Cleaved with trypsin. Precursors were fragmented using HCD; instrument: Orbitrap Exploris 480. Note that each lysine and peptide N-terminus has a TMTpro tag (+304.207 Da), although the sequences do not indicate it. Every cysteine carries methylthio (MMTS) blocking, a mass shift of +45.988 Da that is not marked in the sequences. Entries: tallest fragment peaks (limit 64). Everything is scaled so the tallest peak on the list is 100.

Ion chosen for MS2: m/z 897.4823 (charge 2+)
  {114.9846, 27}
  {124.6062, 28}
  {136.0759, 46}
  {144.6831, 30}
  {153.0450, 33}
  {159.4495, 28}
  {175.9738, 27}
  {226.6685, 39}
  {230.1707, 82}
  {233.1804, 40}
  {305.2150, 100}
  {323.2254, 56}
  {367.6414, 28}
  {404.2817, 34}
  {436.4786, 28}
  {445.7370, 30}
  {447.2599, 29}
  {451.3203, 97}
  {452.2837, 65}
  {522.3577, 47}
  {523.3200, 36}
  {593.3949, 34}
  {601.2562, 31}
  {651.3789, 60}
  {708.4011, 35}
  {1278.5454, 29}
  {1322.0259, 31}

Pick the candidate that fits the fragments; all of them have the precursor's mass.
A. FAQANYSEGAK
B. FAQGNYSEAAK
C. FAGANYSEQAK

It's B: FAQGNYSEAAK. Matching the b and y ions to the spectrum gives 5 for A, 7 for B and 5 for C.

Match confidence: 99%
Peak assignments: 136.0759 [immonium Y], 305.2150 [tag ion], 451.3203 [y1], 452.2837 [b1], 522.3577 [y2], 523.3200 [b2], 593.3949 [y3], 651.3789 [b3], 708.4011 [b4]